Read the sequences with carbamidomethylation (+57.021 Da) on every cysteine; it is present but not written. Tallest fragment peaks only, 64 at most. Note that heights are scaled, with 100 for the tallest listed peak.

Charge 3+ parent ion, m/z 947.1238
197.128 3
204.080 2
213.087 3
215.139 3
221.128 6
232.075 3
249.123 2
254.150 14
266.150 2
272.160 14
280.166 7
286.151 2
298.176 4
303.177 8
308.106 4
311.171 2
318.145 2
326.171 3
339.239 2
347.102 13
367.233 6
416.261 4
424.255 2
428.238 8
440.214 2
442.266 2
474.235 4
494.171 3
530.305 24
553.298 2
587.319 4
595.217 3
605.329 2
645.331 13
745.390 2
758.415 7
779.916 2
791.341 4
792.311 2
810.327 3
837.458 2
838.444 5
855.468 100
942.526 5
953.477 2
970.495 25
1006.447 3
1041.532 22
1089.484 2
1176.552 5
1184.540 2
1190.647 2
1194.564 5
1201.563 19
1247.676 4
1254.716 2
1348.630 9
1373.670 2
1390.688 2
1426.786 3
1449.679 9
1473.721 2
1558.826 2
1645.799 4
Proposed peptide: GITIGYGTTENSPVTFCADPLDNIQR [99%]
Modifications: only the fixed ones | Calculated mass: 2838.3494 Da | Precursor mass error: +0.1 ppm | Matched intensity: 89% | Bonds covered: 15 of 25 | Protein: Medium-chain acyl-CoA ligase ACSF2, mitochondrial (acsf2, A0A8C4DG55) | Position in protein: 397-422 | Observed mass: 2838.350 Da
Explained peaks: 197.13 (int(PV)) | 204.08 (int(CA-CO)) | 213.09 (int(DP)) | 215.14 (int(IT)) | 221.13 (int(TF-CO)) | 232.08 (int(CA)) | 249.12 (int(TF)) | 254.15 (b3-H2O) | 272.16 (b3) | 280.17 (int(PVT-H2O)) | 286.15 (y2-NH3) | 298.18 (int(PVT)) | 303.18 (y2) | 308.11 (int(FC)) | 326.17 (int(DPL)) | 347.10 (int(CAD)) | 367.23 (b4-H2O) | 416.26 (y3) | 424.26 (b5-H2O) | 428.24 (y7^2) | 440.21 (int(PLDN)) | 442.27 (b5) | 494.17 (int(FCAD)) | 530.31 (y4) | 553.30 (int(PLDNI)) | 587.32 (b6-H2O) | 605.33 (b6) | 645.33 (y5) | 745.39 (b8-H2O) | 758.42 (y6) | 837.46 (y7-H2O) | 838.44 (y7-NH3) | 855.47 (y7) | 953.48 (y8-NH3) | 970.50 (y8) | 1041.53 (y9) | 1176.55 (b12-H2O) | 1184.54 (y10-NH3) | 1194.56 (b12) | 1201.56 (y10) | 1348.63 (y11) | 1373.67 (b14-NH3) | 1390.69 (b14) | 1449.68 (y12) | 1473.72 (b15-H2O) | 1645.80 (y14)

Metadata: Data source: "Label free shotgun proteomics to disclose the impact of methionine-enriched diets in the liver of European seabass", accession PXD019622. The sample was obtained from Dicentrarchus labrax. Experimental condition: material: liver; time: 85 days of feeding. For digestion, trypsin was used. Tandem mass spectra were obtained on Q Exactive.